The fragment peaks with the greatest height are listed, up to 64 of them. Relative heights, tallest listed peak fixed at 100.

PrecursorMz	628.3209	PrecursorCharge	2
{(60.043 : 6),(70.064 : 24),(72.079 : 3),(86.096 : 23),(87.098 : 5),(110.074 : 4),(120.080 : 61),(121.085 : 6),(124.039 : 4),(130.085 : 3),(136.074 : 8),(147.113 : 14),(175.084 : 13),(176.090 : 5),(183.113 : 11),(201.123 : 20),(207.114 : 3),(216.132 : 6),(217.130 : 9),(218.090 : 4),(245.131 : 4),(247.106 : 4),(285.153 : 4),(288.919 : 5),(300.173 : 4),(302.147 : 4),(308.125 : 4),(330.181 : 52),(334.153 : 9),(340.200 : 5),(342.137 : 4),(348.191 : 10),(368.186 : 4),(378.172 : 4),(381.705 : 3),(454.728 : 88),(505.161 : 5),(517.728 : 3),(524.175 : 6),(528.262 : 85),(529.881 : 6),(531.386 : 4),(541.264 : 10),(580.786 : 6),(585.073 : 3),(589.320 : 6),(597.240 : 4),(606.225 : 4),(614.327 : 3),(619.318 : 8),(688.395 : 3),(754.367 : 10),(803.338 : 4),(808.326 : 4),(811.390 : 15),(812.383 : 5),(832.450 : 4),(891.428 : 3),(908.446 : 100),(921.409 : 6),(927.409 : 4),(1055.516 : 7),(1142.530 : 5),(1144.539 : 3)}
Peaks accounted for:
60.04,imm. S
70.06,imm. P
72.08,imm. V
86.10,imm. L/I
87.10,imm. L/I 13C
120.08,imm. F
121.09,imm. F 13C
130.09,y1-NH3
136.07,imm. Y
147.11,y1
183.11,b2-H2O
201.12,b2
216.13,y2-H2O
302.15,int FPG
308.13,int YSG
330.18,b3-H2O
348.19,b3
454.73,y10^2+
528.26,y11^2+
541.26,y5
619.32,p-H2O^2+
754.37,y8
811.39,y9
891.43,y10-NH3
908.45,y10
1055.52,y11
1142.53,y12
Top hit: ISFPGGGVYSGSK
How sure: 99%
Monoisotopic mass: 1254.6245 Da; Error: +2.2 ppm; Intensity explained: 77%; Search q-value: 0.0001; Observed mass: 1254.627 Da; Order not shown by the fragments: G6-V8, Y9-S12

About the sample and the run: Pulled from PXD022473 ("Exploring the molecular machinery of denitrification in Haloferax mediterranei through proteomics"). Sample: Haloferax mediterranei ATCC 33500. Sample details: strain: R-4 (ATCC 33500); material: membrane fraction (detergent micelles); genotype: wild type; treatment: anaerobic with 50 mM nitrate (denitrifying); time: 6 days anaerobic incubation; medium: 20% salt water with 0.5% yeast extract; extract: Triton X-100 solubilised membrane proteins; method: reversed-phase peptide LC, positive ESI QTOF, Auto MS/MS. The protein sample was treated with trypsin for digestion. Fragmentation mode: CID.